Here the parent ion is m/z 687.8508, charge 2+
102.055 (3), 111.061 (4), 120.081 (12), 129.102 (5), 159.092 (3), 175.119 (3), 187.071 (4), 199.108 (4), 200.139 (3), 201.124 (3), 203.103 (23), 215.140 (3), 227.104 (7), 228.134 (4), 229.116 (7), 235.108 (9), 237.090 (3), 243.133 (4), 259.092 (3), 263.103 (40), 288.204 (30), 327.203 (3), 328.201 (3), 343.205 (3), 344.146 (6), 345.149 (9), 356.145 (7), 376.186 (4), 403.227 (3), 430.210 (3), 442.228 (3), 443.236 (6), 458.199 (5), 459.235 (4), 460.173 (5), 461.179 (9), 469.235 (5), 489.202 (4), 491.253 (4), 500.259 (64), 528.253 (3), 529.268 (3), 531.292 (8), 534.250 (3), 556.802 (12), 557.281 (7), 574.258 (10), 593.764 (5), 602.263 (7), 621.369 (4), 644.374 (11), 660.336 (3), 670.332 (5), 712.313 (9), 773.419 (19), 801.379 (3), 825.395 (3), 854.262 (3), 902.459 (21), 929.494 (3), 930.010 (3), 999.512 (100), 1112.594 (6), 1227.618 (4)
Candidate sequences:
1. FDLPEELQDIR (high)
PTMs: none | Molecular formula: C61H95N15O21 | Calculated monoisotopic mass: 1373.6827 Da | Mass error: +3.2 ppm | Matched intensity: 69% | Termini: one end was not made by the enzyme
Labelled peaks: y1 at 175.119, y2 at 288.204, y3 at 403.227, y4 at 531.292, y5 at 644.374, y6 at 773.419, y7 at 902.459, y8 at 999.512, y8^2 at 500.259, y9 at 1112.594, y9^2 at 556.802, y10 at 1227.618, b2 at 263.103, b3 at 376.186, y8-H2O^2 at 491.253, a2 at 235.108, int(PE-CO) at 199.108, int(DL-CO) at 201.124, int(EL-CO) at 215.140, int(PE) at 227.104, int(DL) at 229.116, int(EL) at 243.133, int(EE) at 259.092, int(PEE) at 356.145, int(PEELQD) at 712.313, imm(E) at 102.055, imm(F) at 120.081

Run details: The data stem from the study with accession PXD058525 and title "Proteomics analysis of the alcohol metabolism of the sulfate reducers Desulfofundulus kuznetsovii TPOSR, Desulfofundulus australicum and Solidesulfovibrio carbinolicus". The sample: organism: Desulfofundulus kuznetsovii; strain: TPOSR; material: cells; genotype: wild type; treatment: electron donor: butanol; dose: 5 mM; medium: sulfate basal medium with cobalt and vitamin B12; time: mid-exponential phase; setting: 55 °C. The proteins were cleaved with trypsin. The instrument in this experiment was Orbitrap Exploris 480; ions were fragmented by HCD.